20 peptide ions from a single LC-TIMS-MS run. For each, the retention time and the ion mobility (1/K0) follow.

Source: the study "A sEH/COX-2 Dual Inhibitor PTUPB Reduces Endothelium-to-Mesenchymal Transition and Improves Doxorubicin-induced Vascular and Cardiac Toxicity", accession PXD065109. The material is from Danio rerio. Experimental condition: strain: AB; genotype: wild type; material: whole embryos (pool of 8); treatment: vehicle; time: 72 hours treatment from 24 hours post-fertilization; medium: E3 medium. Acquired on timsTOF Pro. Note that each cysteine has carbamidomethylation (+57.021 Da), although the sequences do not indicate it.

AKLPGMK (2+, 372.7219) RT 23.5 min; 1/K0 = 0.721
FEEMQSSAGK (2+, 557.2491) RT 22.1 min; 1/K0 = 0.833
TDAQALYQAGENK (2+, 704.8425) RT 50.0 min; 1/K0 = 0.941
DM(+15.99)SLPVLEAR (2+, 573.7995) RT 60.8 min; 1/K0 = 0.864
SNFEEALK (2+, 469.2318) RT 56.5 min; 1/K0 = 0.793
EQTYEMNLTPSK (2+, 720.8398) RT 53.0 min; 1/K0 = 0.956
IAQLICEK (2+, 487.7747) RT 58.9 min; 1/K0 = 0.803
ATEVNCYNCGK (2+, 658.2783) RT 20.6 min; 1/K0 = 0.880
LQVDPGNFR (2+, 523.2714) RT 60.3 min; 1/K0 = 0.822
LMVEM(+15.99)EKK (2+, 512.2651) RT 20.8 min; 1/K0 = 0.822
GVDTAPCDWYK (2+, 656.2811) RT 58.8 min; 1/K0 = 0.886
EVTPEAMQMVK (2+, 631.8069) RT 60.4 min; 1/K0 = 0.900
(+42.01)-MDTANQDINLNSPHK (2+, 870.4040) RT 52.1 min; 1/K0 = 1.050
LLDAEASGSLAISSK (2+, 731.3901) RT 62.0 min; 1/K0 = 0.974
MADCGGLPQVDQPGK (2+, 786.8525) RT 52.2 min; 1/K0 = 0.979
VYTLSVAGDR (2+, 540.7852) RT 60.2 min; 1/K0 = 0.847
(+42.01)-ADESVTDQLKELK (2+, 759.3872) RT 60.5 min; 1/K0 = 1.039
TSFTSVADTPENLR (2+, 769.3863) RT 59.2 min; 1/K0 = 0.987
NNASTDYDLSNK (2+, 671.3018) RT 49.3 min; 1/K0 = 0.905
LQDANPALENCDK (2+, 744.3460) RT 49.9 min; 1/K0 = 0.970